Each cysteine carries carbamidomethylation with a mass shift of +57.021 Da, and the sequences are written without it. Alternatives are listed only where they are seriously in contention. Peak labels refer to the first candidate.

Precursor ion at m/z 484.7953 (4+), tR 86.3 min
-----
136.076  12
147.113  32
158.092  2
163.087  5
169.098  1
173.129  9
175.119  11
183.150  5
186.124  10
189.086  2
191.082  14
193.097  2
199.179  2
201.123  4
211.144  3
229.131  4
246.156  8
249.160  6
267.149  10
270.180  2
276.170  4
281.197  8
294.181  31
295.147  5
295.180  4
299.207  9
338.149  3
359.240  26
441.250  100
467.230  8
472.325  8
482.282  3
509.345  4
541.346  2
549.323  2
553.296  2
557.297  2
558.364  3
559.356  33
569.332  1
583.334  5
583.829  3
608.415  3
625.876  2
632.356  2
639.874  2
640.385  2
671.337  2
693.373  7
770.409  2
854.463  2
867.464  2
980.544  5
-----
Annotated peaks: y1 175.12, y2 246.16, y3 359.24, y4 472.33, y5 559.36, b2 186.12, b3 299.21, b5 509.35, b6 608.42, b11²⁺ 583.33, b12²⁺ 639.87, y1-NH3 158.09, y2-NH3 229.13, y5-H2O 541.35, b2-NH3 169.10, b3-H2O 281.20, internal PIVNE 553.30
First choice: GKLPIVNEKGELVSLIAR
Posterior probability: 0.99
Next best: none
Calculated monoisotopic mass: 1935.1517 Da | Bond coverage: 11 of 17 | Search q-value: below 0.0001 | Protein match: Inosine-5'-monophosphate dehydrogenase (NEMVEDRAFT_v1g177384, A7RG06) | Location: 207-224 | Measured neutral mass: 1935.152 Da | Order not shown by the fragments: G1-K2, P4-I5, N7-E11

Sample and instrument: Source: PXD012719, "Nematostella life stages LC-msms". The sample originates from Nematostella vectensis. enzyme=trypsin. Instrument: Q Exactive (fragmentation by HCD).